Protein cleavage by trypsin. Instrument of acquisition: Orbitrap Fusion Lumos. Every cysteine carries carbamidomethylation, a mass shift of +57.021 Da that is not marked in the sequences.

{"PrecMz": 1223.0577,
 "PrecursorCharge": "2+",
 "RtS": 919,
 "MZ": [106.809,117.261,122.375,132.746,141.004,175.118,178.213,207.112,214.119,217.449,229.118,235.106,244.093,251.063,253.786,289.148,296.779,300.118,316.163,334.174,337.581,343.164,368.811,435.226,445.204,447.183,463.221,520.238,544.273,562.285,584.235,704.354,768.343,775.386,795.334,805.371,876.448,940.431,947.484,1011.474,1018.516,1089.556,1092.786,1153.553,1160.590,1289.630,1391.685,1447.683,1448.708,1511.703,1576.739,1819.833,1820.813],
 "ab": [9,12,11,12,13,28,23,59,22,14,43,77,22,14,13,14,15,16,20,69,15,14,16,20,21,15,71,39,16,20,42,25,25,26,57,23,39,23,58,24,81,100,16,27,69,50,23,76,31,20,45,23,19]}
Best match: SFVEVNEEGTEAAAATAAIMMM(+15.99)R (35%); SFVEVNEEGTEAAAATAAIMM(+15.99)MR (35%); SFVEVNEEGTEAAAATAAIM(+15.99)MMR (25%)
Localization is not certain.
Neutral mass: 2444.101 Da
Fragment annotation (top candidate): y_11-CH4SO = 1089.556, y_10-CH4SO = 1018.516, b_2 = 235.106, b_4 = 463.221, y_12-CH4SO = 1160.590, b_3 = 334.174, a_2 = 207.112, y_13-CH4SO = 1289.630, y_16-CH4SO = 1576.739, y_4 = 584.235, y_4-CH4SO = 520.238, y_1 = 175.118, y_11 = 1153.553, y_6-CH4SO = 704.354, y_6 = 768.343, y_9 = 1011.474, b_7 = 805.371, y_18-CH4SO = 1819.833, y_8 = 940.431, internal-AAA = 214.119, b_4-H2O = 445.204, b_5 = 562.285, y_15 = 1511.703, a_4 = 435.226, b_3-H2O = 316.163, b_5-H2O = 544.273